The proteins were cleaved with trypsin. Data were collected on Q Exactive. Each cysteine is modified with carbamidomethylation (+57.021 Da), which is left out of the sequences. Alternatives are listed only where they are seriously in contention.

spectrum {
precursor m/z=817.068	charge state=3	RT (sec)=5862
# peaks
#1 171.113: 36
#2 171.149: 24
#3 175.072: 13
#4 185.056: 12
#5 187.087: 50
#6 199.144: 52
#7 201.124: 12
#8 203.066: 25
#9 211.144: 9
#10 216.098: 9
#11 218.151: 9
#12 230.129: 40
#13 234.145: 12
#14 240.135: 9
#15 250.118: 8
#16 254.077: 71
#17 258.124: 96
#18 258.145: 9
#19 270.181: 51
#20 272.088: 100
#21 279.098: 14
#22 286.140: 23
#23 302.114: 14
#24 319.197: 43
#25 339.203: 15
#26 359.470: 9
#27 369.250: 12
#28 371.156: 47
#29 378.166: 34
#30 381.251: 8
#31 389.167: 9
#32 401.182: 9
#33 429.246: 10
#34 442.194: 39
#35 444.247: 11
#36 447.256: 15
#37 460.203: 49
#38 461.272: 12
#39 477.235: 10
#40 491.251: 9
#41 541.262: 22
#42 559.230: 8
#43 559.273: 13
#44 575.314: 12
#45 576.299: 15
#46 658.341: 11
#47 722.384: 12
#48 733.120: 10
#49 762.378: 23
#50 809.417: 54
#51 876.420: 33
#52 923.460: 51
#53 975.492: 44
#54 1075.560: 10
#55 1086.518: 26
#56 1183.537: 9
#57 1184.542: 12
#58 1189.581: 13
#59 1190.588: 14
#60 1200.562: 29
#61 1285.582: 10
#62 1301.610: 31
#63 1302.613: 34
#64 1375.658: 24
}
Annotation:
  171.113 int(VA)
  171.149 int(VV-CO)
  175.072 a2
  185.056 b2-H2O
  199.144 int(VV)
  201.124 y2-NH3
  203.066 b2
  216.098 int(TN)
  218.151 y2
  240.135 int(SVA-H2O)
  258.145 int(SVA)
  270.181 int(VAV)
  272.088 b3-H2O
  279.098 int(YD)
  319.197 y3
  369.250 int(VAVV)
  371.156 b4-H2O
  378.166 int(VYD)
  389.167 b4
  429.246 y4-H2O
  442.194 b5-H2O
  447.256 y4
  460.203 b5
  477.235 int(VVYD)
  491.251 int(VYDI)
  541.262 b6-H2O
  559.273 b6
  575.314 y5
  658.341 b7
  722.384 y6
  809.417 y7
  923.460 y8
  1086.518 y9
  1183.537 y10-NH3
  1184.542 y10-NH3 isotope
  1200.562 y10
  1301.610 y11
  1302.613 y11 isotope
Peptide: DSSVAVVVYDITNYNSFQQTAK (almost certain, 99%)
Mods: none
Bonds covered: 15 of 21
Order not fixed by the main ion series: D1-S2, S3-V4, V8-I11, A21-K22